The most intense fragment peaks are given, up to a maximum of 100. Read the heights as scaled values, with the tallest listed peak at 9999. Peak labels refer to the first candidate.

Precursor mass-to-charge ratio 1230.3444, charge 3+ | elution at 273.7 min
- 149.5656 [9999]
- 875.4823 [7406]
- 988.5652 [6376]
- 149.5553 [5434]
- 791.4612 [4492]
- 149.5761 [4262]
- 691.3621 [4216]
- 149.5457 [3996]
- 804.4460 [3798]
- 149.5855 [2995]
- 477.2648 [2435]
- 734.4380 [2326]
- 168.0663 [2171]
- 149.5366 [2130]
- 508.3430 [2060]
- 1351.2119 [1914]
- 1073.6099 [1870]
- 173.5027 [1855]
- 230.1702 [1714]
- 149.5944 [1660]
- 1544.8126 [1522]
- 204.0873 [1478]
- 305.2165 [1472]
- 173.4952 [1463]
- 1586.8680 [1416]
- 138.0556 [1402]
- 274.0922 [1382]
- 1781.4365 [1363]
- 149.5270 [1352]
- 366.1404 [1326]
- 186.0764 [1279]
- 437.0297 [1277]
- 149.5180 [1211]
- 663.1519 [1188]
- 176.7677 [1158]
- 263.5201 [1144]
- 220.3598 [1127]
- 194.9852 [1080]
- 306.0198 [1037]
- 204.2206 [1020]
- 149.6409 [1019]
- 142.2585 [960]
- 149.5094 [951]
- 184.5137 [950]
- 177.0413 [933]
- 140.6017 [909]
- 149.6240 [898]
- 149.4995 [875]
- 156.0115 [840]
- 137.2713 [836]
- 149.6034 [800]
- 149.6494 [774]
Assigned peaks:
- 875.4823: b6
- 988.5652: b7
- 791.4612: y5
- 691.3621: b4
- 804.4460: b5
- 477.2648: b2
- 734.4380: y4
- 508.3430: y2
- 1544.8126: y12
- 305.2165: tag ion
Leading candidate: (tmtpro)-GDVDLALPNVEGDLK(tmtpro)GPEIDIEGPEGK(tmtpro) (0.90)
Mass error: +2.3 ppm | Backbone bonds with an ion: 9 of 26 | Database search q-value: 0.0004 | Protein match: AHNAK nucleoprotein (Ahnak, E9Q616) | Protein positions: 4253-4279 | Organism: Mus musculus | Observed mass: 3688.011 Da | Residues whose order the peaks leave open: G1-D2, V3-D4, P8-K15, G16-E22, P24-E25, G26-K27

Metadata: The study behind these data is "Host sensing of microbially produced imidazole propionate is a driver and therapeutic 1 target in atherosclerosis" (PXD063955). Source organism: Mus musculus. Proteolysis: trypsin. The mass spectrometer used was Orbitrap Fusion, with HCD as the fragmentation method.